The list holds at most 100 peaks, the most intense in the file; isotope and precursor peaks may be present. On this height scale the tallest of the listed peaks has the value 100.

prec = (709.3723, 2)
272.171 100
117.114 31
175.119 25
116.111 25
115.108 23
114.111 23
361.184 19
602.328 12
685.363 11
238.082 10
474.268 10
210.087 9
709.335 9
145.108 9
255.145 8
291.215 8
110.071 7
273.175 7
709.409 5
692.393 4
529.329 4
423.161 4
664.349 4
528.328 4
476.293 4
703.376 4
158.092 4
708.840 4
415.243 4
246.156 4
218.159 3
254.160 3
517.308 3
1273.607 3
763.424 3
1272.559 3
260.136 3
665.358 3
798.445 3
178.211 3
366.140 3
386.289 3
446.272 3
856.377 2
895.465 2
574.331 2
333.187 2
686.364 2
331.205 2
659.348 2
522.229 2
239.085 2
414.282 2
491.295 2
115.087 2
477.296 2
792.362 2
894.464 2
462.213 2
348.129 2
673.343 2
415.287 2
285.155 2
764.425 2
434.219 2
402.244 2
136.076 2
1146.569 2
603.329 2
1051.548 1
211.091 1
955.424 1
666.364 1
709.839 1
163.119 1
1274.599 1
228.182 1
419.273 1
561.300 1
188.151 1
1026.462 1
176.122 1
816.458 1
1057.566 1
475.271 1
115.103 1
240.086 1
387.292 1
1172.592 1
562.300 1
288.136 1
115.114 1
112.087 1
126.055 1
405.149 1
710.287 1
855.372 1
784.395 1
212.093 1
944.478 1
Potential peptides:
  [+144.1021]-TDLQTITNDPR (prob. 99%)
Monoisotopic mass: 1416.7331 Da | Precursor mass error: -2.1 ppm | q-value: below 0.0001 | Protein: Collagen alpha-3(VI) chain (Col6a3, E9PWQ3) | Location: 1578-1588 | Species: Mus musculus | Neutral mass: 1416.730 Da
Marked peaks: 112.087 immonium R-NH3, 114.111 reporter, 115.103 reporter, 115.108 reporter, 115.114 reporter, 116.111 reporter, 117.114 reporter, 145.108 intact tag, 158.092 y1-NH3, 175.119 y1, 176.122 y1 M+1, 218.159 a1, 246.156 b1, 254.160 y2-H2O, 255.145 y2-NH3, 272.171 y2, 273.175 y2 M+1, 333.187 a2, 361.184 b2, 446.272 a3, 474.268 b3, 475.271 b3 M+1, 574.331 a4, 602.328 b4, 603.329 b4 M+1, 685.363 b5-H2O, 686.364 b5-H2O M+1, 703.376 b5, 798.445 b6-H2O, 816.458 b6, 944.478 y8, 1057.566 y9, 1146.569 b9, 1172.592 y10

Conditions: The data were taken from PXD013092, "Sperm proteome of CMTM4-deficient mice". The biological material was derived from Mus musculus. Experimental condition: material: sperm; itraq mix: Cmtm4 knockout and wild type. The proteins underwent trypsin digestion. Spectra from Q Exactive.